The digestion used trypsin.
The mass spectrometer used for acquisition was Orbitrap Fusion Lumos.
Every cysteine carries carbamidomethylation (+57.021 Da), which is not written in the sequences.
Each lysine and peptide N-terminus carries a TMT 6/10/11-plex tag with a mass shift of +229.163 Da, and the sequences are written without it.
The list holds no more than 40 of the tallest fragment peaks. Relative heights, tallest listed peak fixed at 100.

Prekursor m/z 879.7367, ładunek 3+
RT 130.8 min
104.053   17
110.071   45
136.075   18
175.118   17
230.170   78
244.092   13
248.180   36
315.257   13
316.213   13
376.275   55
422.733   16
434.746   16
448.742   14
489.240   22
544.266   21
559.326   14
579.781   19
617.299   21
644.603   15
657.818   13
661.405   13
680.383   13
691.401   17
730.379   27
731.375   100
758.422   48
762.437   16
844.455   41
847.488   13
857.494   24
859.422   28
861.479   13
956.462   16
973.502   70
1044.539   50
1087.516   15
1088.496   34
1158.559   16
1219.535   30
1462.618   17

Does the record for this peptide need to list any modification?
No, nothing to report.

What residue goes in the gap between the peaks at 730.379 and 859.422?
Between the peaks lies a gap of 129.043, matching glutamate (E), for which the residue mass is 129.043.

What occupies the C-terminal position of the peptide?
Arginine, i.e. R.

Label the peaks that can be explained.
175.118 y1 +R, 489.240 y4 +ENA, 617.299 y5 +Q, 730.379 y6 +L, 859.422 y7 +E, 1088.496 y9 +ND, 1219.535 y10 +M, 1462.618 y12 +NE, 559.326 b3 +ETV, 731.375 b5 +GD, 844.455 b6 +L, 973.502 b7 +E, 1044.539 b8 +A, 244.092 int NE, 104.053 imm M, 230.170 whole tag

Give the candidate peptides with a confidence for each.
ETVGDLEAMNEMNDELQENAR (very high)

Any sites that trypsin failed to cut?
The peptide contains none.